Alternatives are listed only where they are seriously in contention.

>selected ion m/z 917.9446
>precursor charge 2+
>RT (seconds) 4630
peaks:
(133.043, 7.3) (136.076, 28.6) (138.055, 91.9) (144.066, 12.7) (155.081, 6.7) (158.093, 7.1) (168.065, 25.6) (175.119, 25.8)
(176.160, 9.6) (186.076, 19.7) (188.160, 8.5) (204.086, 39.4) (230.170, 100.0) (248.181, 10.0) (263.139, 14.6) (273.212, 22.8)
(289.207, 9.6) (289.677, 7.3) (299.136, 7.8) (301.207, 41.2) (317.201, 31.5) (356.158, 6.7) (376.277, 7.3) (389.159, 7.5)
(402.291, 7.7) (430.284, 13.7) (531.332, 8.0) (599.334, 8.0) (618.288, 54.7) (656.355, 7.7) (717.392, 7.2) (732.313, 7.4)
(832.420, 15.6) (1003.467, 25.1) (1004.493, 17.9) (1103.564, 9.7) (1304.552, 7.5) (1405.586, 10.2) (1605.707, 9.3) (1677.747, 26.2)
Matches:
- (tmt)-SLTGEDTAVYYC(cam)AR (99%)
Monoisotopic mass: 1833.8770 Da
Error: -1.3 ppm
Matched intensity: 44%
Bond coverage: 8 of 13
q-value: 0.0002
Peptide ends: one end was not made by the enzyme
Peak labels:
133.04,imm(C(cam))
136.08,imm(Y)
158.09,y1-NH3
175.12,y1
230.17,whole tag
289.21,a1
317.20,b1
389.16,y3-NH3
402.29,a2
430.28,b2
531.33,b3
717.39,b5
732.31,y5
832.42,b6
1003.47,y8
1004.49,b8
1103.56,b9
1304.55,y11
1405.59,y12

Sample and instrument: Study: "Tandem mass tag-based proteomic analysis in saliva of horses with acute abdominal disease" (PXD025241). Derived from Equus caballus. The sample: material: saliva; mixed conditions: acute abdominal disease and healthy horses with pooled internal standard. Proteins were subjected to digestion with trypsin. The data come from Q Exactive Plus.